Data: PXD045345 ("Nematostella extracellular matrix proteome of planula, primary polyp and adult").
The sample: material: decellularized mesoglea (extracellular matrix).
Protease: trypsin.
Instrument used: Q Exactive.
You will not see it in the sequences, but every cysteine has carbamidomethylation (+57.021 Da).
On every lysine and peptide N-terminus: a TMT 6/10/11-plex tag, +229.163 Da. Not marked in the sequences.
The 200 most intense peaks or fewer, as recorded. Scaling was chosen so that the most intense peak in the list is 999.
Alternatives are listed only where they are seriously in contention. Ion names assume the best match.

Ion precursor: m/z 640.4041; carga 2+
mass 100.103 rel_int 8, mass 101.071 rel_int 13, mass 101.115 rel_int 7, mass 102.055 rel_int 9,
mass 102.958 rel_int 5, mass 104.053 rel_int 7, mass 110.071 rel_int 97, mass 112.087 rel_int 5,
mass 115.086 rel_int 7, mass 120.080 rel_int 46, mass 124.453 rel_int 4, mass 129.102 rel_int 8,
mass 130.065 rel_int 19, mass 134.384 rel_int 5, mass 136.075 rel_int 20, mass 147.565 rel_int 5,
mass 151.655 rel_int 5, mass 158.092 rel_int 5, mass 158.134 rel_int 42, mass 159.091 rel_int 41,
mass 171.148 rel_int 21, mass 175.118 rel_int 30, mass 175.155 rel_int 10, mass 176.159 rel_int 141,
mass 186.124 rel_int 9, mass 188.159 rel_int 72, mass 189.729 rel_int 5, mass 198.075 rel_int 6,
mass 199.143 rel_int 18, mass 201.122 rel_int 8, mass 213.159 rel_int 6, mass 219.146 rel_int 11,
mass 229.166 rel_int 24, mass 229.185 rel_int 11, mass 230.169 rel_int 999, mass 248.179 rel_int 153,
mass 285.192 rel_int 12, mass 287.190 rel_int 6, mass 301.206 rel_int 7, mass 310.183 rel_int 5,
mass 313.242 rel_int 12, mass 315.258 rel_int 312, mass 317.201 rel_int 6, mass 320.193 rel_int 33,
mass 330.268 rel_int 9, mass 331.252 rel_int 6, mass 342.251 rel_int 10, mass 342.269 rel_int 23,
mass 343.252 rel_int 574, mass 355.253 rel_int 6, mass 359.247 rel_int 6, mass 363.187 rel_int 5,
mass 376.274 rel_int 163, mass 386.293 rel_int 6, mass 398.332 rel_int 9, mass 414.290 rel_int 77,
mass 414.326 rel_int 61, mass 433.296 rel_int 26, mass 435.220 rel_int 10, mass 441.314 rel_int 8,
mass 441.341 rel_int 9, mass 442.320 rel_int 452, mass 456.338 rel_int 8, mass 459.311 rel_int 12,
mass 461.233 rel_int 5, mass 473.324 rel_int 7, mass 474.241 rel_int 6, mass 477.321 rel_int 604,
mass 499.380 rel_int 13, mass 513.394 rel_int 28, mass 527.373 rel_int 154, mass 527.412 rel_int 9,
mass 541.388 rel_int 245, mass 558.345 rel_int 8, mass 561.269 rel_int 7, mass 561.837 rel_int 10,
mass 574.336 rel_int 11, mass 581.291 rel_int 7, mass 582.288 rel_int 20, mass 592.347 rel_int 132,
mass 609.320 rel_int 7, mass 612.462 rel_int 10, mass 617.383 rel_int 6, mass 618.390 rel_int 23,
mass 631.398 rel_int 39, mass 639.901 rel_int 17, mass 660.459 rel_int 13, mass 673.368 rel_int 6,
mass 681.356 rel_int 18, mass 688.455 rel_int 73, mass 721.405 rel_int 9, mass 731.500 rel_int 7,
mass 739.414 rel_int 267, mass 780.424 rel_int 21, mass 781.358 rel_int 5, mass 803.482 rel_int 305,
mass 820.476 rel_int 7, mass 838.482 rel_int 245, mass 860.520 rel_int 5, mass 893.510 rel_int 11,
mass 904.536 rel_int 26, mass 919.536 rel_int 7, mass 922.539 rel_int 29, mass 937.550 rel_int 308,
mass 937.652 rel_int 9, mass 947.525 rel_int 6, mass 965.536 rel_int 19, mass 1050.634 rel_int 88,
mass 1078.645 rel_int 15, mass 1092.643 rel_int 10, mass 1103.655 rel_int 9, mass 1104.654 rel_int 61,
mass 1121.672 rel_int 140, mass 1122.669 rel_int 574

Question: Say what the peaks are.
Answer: [(120.080, "imm. F"), (171.148, "internal VV-CO"), (199.143, "internal VV"), (230.169, "intact tag"), (315.258, "a1"), (343.252, "b1"), (359.247, "y1-NH3"), (376.274, "y1"), (414.326, "a2"), (442.320, "b2"), (459.311, "y2-H2O"), (461.233, "internal VVFD"), (477.321, "y2"), (513.394, "a3"), (541.388, "b3"), (574.336, "y3-H2O"), (592.347, "y3"), (631.398, "parent-H2O++"), (660.459, "a4"), (688.455, "b4"), (721.405, "y4-H2O"), (739.414, "y4"), (803.482, "b5"), (820.476, "y5-H2O"), (838.482, "y5"), (904.536, "b6"), (919.536, "y6-H2O"), (937.550, "y6")]

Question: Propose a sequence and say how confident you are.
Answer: IVVFDTK, very high

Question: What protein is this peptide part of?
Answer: CBS domain-containing protein (NEMVEDRAFT_v1g163878, A7RXK5), residues 190 to 196.

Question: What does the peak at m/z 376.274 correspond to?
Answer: mz=376.274; ion=y1; description=the last residue (K), charge 1+

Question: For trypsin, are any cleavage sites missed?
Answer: There are none.

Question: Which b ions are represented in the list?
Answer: b1, b2, b3, b4, b5 and b6.